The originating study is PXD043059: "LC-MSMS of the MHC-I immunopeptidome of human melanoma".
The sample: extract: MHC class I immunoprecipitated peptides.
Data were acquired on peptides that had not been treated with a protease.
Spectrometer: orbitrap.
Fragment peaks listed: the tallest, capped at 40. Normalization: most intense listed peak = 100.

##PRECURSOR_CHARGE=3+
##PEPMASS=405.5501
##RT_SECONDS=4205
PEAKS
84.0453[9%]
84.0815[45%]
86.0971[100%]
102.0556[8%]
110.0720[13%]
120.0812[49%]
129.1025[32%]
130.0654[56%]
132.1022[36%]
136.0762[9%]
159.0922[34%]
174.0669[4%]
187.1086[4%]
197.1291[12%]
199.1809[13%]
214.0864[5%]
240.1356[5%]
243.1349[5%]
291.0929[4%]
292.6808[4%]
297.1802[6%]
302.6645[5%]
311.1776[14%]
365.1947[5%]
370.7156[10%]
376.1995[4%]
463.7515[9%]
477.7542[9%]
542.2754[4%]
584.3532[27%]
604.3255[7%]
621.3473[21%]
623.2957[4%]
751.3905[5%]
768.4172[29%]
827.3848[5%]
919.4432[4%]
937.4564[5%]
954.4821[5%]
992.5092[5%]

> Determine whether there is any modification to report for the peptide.
No, none to report.

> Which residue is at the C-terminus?
L/I = leucine or isoleucine.

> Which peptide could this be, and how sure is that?
KQLNHFWEI
Assignment confidence: confident, 99%

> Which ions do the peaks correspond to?
m/z 84.05: Imm-E-H2O
m/z 84.08: Imm-K-NH3
m/z 86.10: Imm-L/I
m/z 102.06: Imm-E
m/z 110.07: Imm-H
m/z 120.08: Imm-F
m/z 132.10: y1
m/z 159.09: Imm-W
m/z 240.14: b2-NH3
m/z 243.13: y2-H2O
m/z 302.66: b5-NH3²⁺
m/z 311.18: b5²⁺
m/z 365.19: int LNH
m/z 376.20: b6-NH3²⁺
m/z 477.75: b7²⁺
m/z 542.28: b8²⁺
m/z 604.33: b5-NH3
m/z 621.35: b5
m/z 751.39: b6-NH3
m/z 768.42: b6
m/z 827.38: y6-H2O

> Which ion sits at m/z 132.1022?
m/z 132.1022 is labelled y1, which refers to the last residue (I), charge 1+.

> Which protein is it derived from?
X-ray repair cross-complementing protein 5 (XRCC5, P13010), residues 669 to 677.

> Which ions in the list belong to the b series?
b5, b6, b7 and b8.

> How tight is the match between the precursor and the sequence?
The mass error is +3.4 ppm, as the calculated m/z is 405.5487.